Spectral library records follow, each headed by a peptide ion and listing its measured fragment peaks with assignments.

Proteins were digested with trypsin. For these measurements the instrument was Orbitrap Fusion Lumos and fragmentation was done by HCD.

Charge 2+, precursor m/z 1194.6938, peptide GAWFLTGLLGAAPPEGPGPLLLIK
136.7455	3	?
136.7572	3	?
138.0545	2	?
178.2294	7	?
204.0867	3	?
315.1470	2	b3
462.2148	2	b4
471.2533	2	?
530.2750	2	?
715.3545	2	b7-H2O
733.3704	3	b7
773.4534	2	?
818.4599	3	a8
828.4464	6	b8-H2O
846.4587	9	b8
850.5770	3	y8
858.4742	3	?
907.6042	6	y9
917.4804	2	?
931.5425	2	a9
941.5280	4	b9-H2O
959.5494	8	b9
972.5606	3	?
1016.5602	4	b10
1045.5511	4	?
1069.5717	3	b11-H2O
1084.6481	5	?
1087.5952	7	b11
1130.6318	2	?
1133.6976	5	y11
1140.6324	5	b12-H2O
1158.6343	10	b12
1187.9160	2	?
1188.2444	2	?
1230.7500	100	y12
1301.7858	21	y13
1372.8217	8	y14
1429.8519	30	y15
1542.9409	12	y16
1713.0468	4	y18
Probability: 99%

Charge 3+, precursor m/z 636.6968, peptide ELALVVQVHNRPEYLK
147.1130	7	y1
157.1337	6	int. LA-CO
185.1295	6	int. LA
185.1658	4	?
197.1298	12	?
215.1397	47	a2
225.1241	7	b2-H2O
243.1351	19	b2
244.1669	6	?
260.1987	4	y2
268.1664	7	?
296.1614	9	b3-H2O
314.1710	13	b3
381.2518	14	?
409.2459	16	b4-H2O
423.2605	5	y3
508.3157	5	b5-H2O
528.7869	5	y8++
532.6415	7	?
555.9877	6	y14+++
557.2977	8	?
562.2891	6	?
578.3231	10	y9++
611.8244	5	?
631.0275	6	precursor-NH3+++
633.8375	7	y10-NH3++
642.3501	21	y10++
691.8830	90	y11++
732.9073	5	y12-NH3++
741.4180	97	y12++
741.9190	100	y12++ 13C
760.4200	5	?
760.9283	6	?
797.9606	47	y13++
798.4611	56	y13++ 13C
833.4788	79	y14++
919.5067	7	y7
1056.5670	12	y8
1155.6299	7	y9
1283.6830	8	y10
Probability: 99%

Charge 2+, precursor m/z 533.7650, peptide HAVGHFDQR
110.0708	36	H immonium
110.0781	7	?
119.0381	8	?
129.1023	14	?
133.5251	9	?
146.9152	8	?
178.2165	10	?
178.2324	36	?
181.1081	18	a2
209.1044	75	b2
221.0841	30	?
239.0951	18	?
262.0865	13	?
268.9339	12	?
290.1623	26	b3-H2O
303.1796	82	y2
305.7468	15	?
308.1733	15	b3
363.5750	22	?
363.7920	14	?
373.5149	16	?
388.1422	14	?
425.1341	23	?
438.1521	18	?
444.1742	14	?
460.1833	14	?
460.6580	15	?
481.1818	25	?
483.5075	14	?
511.6736	25	?
559.7716	31	?
588.2808	26	?
637.8168	31	?
702.3391	17	y5
759.3589	58	y6
764.3483	49	b7
858.4277	100	y7
929.4583	55	y8
Probability: 99%